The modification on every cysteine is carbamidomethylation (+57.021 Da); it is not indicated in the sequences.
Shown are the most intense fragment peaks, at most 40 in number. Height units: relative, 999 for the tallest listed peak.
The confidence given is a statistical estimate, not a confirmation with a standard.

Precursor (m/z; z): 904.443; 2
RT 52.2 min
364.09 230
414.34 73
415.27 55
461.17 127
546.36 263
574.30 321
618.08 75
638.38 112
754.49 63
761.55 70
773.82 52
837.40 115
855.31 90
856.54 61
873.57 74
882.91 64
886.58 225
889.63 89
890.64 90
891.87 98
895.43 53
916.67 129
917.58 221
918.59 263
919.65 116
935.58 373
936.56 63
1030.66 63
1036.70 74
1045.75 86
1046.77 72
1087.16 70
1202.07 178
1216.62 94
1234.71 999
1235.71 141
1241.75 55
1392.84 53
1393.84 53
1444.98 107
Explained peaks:
y5+ 638.38
y8+ 935.58
y9+ 1036.70
y11+ 1234.71
y11++ 618.08
y13+ 1444.98
b3+ 364.09
b4+ 461.17
b5+ 574.30
b8+ 873.57
b12+ 1241.75
y8-H2O+ 917.58
y8-NH3+ 918.59
y11-H2O+ 1216.62
b7-H2O+ 754.49
b8-H2O+ 855.31
a5+ 546.36
p-H2O++ 895.43
y8-NH3+ M+1 919.65
y8+ M+1 936.56
y11+ M+1 1235.71
Best hit: (-17.03)-QHDPLPTTPSIAFNMR
Match probability: 90%
Modifications: cyclisation to pyroglutamate on the N-terminus
Formula: C80H122N22O24S
Bonds covered: 7 of 15
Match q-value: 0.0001
Protein match: TRUD domain-containing protein (TB927.1.1600, Q4GZ59)
Residues: 399-414
Observed mass: 1806.871 Da
Order not fixed by the main ion series: Q1-D3, P6-T7, P9-I11, F13-R16

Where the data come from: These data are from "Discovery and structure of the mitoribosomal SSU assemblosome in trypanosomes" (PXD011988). The sample analysed here came from Trypanosoma brucei brucei TREU927. Experimental condition: strain: TREU927; material: affinity-purified mitoribosomal small subunit assembly intermediate. Protease for the digest: trypsin. Acquisition instrument: LTQ Orbitrap Elite. Low-resolution MS/MS; allow 0.5 m/z on fragment masses.